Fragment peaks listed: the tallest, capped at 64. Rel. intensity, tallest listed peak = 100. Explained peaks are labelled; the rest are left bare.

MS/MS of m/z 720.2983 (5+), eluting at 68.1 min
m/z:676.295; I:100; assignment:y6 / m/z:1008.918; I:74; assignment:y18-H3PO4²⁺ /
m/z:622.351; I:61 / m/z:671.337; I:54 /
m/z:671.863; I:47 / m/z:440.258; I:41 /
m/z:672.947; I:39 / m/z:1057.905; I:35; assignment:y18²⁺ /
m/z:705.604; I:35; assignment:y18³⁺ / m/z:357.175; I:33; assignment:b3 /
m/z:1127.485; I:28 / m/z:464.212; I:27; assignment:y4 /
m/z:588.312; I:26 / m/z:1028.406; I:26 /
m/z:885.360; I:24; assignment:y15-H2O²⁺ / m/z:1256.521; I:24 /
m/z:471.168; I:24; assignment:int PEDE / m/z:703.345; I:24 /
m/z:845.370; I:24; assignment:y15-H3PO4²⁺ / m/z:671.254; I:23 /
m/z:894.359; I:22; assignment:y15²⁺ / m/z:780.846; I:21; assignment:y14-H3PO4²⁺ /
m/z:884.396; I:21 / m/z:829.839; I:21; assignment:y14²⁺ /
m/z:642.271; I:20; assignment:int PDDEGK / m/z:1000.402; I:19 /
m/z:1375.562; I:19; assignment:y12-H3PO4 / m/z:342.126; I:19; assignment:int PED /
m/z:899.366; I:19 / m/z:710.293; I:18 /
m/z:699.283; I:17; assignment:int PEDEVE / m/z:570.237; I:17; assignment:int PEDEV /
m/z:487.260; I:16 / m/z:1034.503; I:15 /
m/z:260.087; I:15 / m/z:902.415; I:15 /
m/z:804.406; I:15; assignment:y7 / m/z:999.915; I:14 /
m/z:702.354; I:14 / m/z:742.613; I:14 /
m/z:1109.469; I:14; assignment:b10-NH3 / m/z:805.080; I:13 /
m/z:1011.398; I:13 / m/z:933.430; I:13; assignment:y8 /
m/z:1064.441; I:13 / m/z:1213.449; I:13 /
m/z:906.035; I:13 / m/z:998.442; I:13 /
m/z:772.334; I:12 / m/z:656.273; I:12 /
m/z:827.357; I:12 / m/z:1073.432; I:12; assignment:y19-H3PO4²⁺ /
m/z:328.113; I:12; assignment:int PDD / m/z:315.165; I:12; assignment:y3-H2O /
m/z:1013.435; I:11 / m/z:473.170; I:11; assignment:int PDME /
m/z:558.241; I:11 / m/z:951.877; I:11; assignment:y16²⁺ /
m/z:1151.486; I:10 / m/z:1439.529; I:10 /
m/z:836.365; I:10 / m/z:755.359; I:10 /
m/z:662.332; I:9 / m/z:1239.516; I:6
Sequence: NLENEGKPEDEVEPDDEGKS(ph)DEEEKPDMEGK [90%]
Calculated monoisotopic mass: 3596.4509 Da
Precursor mass error: +1.2 ppm
Share of listed intensity explained: 45%
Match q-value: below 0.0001
Measured neutral mass: 3596.455 Da
Residues whose order the peaks leave open: N1-E3, N4-E13, P14-D15, G18-E23, P26-D27, M28-K31

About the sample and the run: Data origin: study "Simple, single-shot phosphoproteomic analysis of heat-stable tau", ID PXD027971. The study covers Macaca mulatta and Rattus norvegicus. Experimental condition: material: dorsolateral prefrontal cortex; time: 19.5 years of age; age group: aged, low tau phosphorylation; extract: heat-stable fraction, TiO2 phosphopeptide enrichment. The sample was digested using trypsin. The measurements were made on Q Exactive.